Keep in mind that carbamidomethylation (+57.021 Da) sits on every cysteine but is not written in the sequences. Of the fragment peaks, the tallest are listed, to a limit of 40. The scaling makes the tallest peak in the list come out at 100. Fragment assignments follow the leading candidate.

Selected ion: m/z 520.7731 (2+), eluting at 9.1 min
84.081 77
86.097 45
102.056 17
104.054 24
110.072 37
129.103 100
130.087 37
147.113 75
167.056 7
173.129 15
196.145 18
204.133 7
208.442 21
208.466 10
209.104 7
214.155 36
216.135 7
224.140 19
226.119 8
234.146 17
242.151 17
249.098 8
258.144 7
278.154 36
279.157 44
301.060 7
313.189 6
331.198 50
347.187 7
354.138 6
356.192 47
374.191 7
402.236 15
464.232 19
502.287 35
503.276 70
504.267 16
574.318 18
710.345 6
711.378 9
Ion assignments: {"84.081": "K-NH3 immonium", "86.097": "L/I immonium", "102.056": "E immonium", "110.072": "H immonium", "129.103": "y1-H2O", "130.087": "y1-NH3", "147.113": "y1", "173.129": "a2", "209.104": "internal HA", "216.135": "y2-H2O", "234.146": "y2", "313.189": "y3-H2O", "331.198": "y3", "347.187": "y7-H2O(2+)", "356.192": "y7(2+)", "402.236": "y4", "464.232": "y9(2+)", "503.276": "y5", "574.318": "y6", "710.345": "b7", "711.378": "y7"}
First choice: LSEHATAPSK (0.99)
Intensity explained: 67%
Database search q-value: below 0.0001
Neutral mass: 1039.532 Da

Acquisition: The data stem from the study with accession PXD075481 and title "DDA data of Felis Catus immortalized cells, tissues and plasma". This one is from Felis catus. The sample: material: brain tissue; health: healthy. The proteins had been digested by trypsin. Instrument: Q Exactive HF; fragmentation: HCD.